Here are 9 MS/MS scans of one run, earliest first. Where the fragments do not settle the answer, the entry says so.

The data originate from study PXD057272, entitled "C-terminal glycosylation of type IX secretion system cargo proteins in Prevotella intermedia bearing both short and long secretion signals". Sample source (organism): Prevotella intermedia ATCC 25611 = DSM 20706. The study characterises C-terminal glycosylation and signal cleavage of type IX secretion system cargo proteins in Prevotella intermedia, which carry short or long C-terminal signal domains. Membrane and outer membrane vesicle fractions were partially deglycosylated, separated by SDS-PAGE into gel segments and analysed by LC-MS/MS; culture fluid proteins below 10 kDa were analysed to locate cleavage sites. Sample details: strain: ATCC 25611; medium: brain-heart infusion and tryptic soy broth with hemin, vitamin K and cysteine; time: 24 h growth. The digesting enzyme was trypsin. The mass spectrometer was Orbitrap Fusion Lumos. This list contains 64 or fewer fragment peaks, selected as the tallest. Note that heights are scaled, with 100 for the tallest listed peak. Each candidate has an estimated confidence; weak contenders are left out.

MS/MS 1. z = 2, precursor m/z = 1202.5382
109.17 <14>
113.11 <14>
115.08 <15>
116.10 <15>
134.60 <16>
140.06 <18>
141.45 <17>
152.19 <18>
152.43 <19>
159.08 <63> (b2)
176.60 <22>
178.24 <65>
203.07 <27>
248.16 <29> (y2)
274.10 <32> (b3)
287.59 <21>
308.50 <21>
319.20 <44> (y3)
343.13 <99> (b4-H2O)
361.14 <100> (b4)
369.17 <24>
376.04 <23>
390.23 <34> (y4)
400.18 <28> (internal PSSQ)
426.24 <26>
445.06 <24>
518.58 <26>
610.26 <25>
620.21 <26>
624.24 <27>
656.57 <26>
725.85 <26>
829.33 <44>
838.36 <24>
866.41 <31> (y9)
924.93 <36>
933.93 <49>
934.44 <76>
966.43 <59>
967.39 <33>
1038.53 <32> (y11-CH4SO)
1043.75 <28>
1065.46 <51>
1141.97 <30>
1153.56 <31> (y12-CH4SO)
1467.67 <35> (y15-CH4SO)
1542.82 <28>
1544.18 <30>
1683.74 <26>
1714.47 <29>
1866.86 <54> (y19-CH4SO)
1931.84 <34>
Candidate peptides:
1. SADSIPSSQGQEDHVSM(ox)GANAATK (good)

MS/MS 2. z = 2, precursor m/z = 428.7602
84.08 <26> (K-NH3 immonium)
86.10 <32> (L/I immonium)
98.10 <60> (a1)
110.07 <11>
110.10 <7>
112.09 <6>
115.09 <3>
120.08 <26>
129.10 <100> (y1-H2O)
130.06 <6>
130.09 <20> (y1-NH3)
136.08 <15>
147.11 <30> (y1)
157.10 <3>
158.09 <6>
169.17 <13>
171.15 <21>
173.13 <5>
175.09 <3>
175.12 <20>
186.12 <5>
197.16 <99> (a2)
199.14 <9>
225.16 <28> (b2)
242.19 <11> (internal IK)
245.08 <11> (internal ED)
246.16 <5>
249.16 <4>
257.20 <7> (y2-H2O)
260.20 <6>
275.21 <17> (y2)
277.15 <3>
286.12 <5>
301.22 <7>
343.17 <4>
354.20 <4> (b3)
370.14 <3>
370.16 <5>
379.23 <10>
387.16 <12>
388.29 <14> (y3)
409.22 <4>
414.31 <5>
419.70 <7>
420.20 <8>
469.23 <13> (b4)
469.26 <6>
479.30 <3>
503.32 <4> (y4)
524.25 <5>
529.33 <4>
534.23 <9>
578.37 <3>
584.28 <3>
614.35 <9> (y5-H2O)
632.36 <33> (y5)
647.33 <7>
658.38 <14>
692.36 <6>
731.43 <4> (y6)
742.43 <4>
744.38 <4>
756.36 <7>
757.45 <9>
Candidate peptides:
1. (+26)-VVEDIKK (fair)

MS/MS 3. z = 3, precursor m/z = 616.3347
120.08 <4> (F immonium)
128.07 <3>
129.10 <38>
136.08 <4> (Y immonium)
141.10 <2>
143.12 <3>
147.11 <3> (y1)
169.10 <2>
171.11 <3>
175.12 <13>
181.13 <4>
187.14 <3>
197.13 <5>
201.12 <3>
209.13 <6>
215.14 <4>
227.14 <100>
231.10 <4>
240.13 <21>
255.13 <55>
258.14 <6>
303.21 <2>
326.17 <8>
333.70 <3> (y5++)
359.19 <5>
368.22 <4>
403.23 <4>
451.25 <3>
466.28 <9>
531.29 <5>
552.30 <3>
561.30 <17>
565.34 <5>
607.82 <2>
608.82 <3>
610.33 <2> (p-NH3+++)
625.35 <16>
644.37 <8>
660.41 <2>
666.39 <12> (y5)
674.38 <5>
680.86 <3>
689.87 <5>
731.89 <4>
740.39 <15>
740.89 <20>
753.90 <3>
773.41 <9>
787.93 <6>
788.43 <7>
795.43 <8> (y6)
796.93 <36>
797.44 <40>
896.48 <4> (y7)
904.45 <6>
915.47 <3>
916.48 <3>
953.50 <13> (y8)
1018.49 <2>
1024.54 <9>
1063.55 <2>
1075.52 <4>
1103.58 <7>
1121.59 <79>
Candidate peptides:
1. EAYRLLFGTEYDIKK with an M+1 precursor (tentative)

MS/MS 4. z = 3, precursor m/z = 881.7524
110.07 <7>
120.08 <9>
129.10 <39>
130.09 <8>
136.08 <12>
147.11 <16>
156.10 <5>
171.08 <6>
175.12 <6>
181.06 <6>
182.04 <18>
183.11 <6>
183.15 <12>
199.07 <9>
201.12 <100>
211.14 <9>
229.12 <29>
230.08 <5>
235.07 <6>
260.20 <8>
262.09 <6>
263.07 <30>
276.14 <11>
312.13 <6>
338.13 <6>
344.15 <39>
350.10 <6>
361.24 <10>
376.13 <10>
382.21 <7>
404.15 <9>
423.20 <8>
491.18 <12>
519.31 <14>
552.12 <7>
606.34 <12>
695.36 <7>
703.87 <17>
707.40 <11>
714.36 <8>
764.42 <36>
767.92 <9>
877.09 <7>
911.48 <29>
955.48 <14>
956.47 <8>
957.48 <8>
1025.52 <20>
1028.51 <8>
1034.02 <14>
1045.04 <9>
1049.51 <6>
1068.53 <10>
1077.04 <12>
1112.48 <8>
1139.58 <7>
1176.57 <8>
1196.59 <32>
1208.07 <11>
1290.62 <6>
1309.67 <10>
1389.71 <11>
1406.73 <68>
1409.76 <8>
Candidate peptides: none found

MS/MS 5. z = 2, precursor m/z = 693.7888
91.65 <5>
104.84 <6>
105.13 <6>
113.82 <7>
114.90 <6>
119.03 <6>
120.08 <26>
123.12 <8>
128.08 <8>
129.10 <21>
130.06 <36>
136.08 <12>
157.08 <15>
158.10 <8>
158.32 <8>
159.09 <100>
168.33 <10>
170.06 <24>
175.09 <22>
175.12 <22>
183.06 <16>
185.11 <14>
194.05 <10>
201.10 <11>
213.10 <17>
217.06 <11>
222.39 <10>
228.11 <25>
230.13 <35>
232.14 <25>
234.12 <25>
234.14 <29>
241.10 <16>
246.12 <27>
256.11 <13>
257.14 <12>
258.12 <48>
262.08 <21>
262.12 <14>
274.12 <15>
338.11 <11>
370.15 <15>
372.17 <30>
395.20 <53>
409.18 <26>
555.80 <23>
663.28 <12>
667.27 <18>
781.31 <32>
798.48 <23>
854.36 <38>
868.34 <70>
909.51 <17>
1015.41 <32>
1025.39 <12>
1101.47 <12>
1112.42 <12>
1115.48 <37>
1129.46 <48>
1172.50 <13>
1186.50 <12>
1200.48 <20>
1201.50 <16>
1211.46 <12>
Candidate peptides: unidentified

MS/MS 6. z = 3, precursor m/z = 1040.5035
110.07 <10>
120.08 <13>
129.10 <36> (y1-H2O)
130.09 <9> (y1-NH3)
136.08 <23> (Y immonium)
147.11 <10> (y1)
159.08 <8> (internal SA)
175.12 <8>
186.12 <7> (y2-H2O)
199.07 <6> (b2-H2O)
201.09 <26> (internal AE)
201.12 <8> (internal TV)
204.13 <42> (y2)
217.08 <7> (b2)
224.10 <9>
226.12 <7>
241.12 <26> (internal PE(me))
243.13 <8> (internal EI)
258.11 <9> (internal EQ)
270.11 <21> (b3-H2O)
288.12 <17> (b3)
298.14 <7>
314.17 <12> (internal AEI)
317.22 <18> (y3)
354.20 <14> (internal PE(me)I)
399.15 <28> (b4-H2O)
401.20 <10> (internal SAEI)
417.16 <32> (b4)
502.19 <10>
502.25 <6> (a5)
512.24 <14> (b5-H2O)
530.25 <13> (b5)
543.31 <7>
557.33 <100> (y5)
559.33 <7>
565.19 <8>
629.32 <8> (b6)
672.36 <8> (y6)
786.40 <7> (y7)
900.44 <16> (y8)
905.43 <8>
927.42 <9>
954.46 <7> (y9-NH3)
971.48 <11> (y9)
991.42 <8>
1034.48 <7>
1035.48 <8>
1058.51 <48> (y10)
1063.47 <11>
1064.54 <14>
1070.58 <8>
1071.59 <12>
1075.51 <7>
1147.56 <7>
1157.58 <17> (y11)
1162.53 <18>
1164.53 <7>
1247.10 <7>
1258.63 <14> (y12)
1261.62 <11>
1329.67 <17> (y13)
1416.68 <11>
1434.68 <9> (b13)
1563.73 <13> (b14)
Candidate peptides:
1. ESAEIVGDNYDKIEQVATVSANNDPE(me)IGK (good)

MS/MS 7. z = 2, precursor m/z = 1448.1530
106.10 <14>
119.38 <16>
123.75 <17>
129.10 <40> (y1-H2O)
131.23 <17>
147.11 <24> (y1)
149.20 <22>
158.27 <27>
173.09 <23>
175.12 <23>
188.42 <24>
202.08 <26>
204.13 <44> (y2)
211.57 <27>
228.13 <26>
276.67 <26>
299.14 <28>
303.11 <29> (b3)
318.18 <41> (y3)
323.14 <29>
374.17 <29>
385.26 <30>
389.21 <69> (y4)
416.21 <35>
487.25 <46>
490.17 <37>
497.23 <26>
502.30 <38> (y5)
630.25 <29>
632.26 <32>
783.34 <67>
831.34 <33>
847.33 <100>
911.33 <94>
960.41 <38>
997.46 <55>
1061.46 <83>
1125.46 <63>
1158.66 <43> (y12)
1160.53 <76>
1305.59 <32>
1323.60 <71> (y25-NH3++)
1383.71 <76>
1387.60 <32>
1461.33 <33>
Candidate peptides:
1. C(cam)AAPSN(deam)FDADYC(cam)YSLGTSAVQLIANGK with an M+1 precursor (good)
Protein: Pyrophosphate--fructose 6-phosphate 1-phosphotransferase (pfp, A0A2M8TLD3)

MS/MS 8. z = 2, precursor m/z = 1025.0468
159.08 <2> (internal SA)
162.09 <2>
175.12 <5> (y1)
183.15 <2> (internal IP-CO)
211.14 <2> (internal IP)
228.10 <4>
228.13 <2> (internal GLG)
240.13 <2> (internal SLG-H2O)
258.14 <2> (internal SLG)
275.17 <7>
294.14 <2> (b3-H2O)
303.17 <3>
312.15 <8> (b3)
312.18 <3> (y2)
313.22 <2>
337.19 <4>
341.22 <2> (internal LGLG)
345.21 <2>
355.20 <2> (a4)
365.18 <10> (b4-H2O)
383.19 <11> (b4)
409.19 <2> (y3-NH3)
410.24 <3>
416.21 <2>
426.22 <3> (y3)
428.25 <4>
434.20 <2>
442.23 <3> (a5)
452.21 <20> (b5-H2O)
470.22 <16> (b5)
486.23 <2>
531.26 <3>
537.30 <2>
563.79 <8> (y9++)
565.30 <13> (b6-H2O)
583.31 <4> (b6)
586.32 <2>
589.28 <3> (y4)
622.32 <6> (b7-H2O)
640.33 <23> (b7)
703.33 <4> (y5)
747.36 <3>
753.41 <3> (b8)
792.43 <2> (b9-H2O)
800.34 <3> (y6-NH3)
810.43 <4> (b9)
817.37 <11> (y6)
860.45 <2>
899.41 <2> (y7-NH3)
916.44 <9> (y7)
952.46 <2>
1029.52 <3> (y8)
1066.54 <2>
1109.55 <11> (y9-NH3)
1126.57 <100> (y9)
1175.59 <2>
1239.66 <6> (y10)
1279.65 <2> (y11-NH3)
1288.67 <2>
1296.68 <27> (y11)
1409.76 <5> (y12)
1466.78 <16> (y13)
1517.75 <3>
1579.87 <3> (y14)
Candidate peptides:
1. (pyro)-EISASLGLGIPIVNNYNHR (fair)

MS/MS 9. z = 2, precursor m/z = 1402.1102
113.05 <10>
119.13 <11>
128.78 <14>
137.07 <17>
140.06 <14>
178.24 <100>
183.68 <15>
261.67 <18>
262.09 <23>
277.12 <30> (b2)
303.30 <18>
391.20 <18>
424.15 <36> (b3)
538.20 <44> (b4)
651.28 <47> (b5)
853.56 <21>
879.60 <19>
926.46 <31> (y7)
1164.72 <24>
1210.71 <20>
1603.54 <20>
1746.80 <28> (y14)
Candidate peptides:
1. (+26)-SYM(ox)NIC(cam)FVLNDEYADLQDEFFK (tentative)